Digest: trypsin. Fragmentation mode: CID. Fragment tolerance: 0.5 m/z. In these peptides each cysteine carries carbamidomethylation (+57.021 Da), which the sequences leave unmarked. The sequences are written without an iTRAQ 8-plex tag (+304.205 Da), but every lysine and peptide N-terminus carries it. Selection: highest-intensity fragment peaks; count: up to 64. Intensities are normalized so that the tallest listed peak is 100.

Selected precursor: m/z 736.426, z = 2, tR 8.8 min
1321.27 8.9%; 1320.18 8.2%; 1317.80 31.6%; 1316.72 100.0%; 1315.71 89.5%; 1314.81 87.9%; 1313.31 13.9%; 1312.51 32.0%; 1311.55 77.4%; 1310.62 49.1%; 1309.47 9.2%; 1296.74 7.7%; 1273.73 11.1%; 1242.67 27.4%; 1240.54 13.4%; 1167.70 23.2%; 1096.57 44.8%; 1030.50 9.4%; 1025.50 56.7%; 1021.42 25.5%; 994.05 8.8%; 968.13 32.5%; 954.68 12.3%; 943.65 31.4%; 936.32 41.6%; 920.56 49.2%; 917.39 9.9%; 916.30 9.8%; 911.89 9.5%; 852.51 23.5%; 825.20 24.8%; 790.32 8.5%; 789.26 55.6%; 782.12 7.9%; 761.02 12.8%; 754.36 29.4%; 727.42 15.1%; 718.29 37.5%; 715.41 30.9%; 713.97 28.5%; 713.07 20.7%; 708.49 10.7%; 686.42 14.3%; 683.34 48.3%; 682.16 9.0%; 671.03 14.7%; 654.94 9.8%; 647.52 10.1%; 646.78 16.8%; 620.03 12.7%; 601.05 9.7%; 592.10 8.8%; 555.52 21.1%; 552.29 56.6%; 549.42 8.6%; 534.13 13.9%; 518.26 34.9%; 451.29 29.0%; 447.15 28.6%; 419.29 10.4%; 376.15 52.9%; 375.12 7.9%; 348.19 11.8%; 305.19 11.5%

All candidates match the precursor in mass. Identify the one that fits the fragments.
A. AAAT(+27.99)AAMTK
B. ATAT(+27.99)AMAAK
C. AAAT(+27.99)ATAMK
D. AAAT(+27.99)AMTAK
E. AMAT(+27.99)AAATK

A

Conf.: probable
Marked peaks: 451.29 y1 | 552.29 y2 | 683.34 y3 | 754.36 y4 | 1025.50 y7 | 1096.57 y8 | 376.15 b1 | 447.15 b2 | 518.26 b3 | 718.29 b5 | 789.26 b6 | 920.56 b7 | 1021.42 b8 | 348.19 a1 | 419.29 a2 | 727.42 precursor-H2O(2+) | 790.32 b6+i